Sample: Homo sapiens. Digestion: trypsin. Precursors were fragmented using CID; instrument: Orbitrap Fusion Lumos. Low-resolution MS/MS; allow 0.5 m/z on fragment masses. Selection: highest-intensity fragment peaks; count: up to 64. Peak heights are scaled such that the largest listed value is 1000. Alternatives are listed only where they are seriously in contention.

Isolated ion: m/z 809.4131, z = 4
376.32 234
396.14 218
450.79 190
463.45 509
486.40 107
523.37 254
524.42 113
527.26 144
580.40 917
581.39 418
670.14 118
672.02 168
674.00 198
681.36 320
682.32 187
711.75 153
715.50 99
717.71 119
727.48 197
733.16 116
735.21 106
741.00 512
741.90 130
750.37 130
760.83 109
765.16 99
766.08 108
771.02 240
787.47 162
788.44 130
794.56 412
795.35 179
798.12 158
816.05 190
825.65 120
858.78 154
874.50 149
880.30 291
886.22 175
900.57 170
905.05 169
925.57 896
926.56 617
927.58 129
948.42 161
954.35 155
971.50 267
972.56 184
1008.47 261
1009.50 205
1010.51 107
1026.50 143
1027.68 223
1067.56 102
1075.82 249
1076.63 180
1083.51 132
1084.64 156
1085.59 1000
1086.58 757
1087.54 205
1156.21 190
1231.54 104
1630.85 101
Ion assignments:
* 376.32 = y(1)
* 523.37 = y(2)
* 580.40 = y(3)
* 727.48 = y(4)
* 925.57 = y(6)
* 463.45 = y(6)^2+
* 1075.82 = y(16)^2+
* 787.47 = b(5)
* 900.57 = b(6)
* 971.50 = b(7)
* 1085.59 = b(8)
* 672.02 = b(10)^2+
* 1067.56 = b(8)-H2O
* 524.42 = y(2) iso1
* 581.39 = y(3) iso1
* 926.56 = y(6) iso1
* 972.56 = b(7) iso1
* 1086.58 = b(8) iso1
Sequence: (+229.16)-TTPEEIANPC(+57.02)SSIPYFC(+57.02)LPTFGFK(+229.16)
Match probability: 90%
Other contenders: none
Mods: a TMT 6/10/11-plex tag on the N-terminus, carbamidomethylation on C10, carbamidomethylation on C17 and a TMT 6/10/11-plex tag on K24
Chemical formula: C143[13C]8H226N30[15N]2O42S2
Theoretical neutral mass: 3233.6183 Da
Error: +1.5 ppm
Explained intensity: 47%
Protein match: Integrin beta-6 (ITGB6, P18564)
Location: 188-211
Species: Homo sapiens